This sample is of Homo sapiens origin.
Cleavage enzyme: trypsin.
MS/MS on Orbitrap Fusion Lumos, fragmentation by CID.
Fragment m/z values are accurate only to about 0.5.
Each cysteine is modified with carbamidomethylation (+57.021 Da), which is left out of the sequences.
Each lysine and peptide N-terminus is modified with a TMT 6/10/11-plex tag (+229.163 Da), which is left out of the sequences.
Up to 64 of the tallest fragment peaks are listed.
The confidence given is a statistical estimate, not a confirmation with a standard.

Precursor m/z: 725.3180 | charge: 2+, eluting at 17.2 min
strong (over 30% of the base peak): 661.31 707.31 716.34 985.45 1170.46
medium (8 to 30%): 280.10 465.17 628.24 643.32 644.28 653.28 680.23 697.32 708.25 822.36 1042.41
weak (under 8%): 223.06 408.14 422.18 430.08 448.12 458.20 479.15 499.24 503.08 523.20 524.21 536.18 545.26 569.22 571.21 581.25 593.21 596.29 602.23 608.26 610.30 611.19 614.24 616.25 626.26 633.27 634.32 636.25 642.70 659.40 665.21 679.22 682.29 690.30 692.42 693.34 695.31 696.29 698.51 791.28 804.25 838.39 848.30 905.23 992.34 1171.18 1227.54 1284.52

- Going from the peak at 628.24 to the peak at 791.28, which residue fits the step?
  The difference is 163.04, which corresponds to tyrosine (Y), residue mass 163.06.

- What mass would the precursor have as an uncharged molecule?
  It comes to 1448.621 Da, via (m/z − 1.00728) × 2.

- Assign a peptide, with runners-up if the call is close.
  {"GGGGSGGYYGQGGM[Oxidation]": 0.99}

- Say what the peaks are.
  b9 985.45 | b11 1170.46 | p-H2O²⁺ 716.34 | b8 822.36 | y5 465.17 | y6 628.24 | y3 280.10 | b10 1042.41 | b13 1284.52 | b12 1227.54 | y5-NH3 448.12 | b5 545.26 | b7 659.40 | y9 905.23 | b6 602.23 | y7 791.28 | y8 848.30 | y4 408.14 | b4 458.20 | y6-NH3 611.19 | y2 223.06 | y10 992.34 | y6-H2O 610.30

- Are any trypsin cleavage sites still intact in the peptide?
  No, none.

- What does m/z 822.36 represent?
  Ion: b8. m/z: 822.36. Corresponds to the first 8 residues (GGGGSGGY), charge 1+.

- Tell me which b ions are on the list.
  b4, b5, b6, b7, b8, b9, b10, b11, b12 and b13.